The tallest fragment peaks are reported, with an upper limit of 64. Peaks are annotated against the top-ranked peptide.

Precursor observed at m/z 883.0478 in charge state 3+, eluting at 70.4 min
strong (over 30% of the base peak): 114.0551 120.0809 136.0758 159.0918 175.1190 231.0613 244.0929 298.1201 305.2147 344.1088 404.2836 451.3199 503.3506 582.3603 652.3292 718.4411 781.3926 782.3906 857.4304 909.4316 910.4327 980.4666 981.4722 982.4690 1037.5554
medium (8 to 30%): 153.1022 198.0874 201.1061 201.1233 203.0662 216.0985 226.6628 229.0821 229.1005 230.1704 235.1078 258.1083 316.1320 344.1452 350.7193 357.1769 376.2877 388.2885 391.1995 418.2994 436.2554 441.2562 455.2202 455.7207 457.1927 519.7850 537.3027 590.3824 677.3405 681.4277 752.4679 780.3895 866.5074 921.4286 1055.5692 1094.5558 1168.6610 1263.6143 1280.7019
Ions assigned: 857.4304 is y8-64, 120.0809 is Imm-F, 344.1088 is b3, 175.1190 is y1, 114.0551 is b1, 229.0821 is b2, 921.4286 is y8, 1263.6143 is y12-64, 457.1927 is b4, 677.3405 is y6
Call: (+42.01)-ADDLDFETGDAGASATFPM(+15.99)QCSALR [0.90]
Modifications: acetylation on the N-terminus and oxidation on M19; Theoretical neutral mass: 2646.1214 Da; Precursor mass error: +0.1 ppm; Explained intensity: 16%; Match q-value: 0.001; Measured neutral mass: 2646.122 Da; Order not fixed by the main ion series: D5-F17, P18-M19, Q20-L24

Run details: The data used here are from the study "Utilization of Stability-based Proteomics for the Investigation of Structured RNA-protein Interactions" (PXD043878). The sample analysed here came from Homo sapiens. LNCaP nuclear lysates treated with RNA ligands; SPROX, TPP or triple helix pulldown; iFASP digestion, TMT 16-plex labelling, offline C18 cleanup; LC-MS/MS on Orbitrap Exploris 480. Sample details: strain: LNCaP; material: nuclear lysate. Digest: trypsin. Instrument and fragmentation method: Orbitrap Exploris 480, HCD.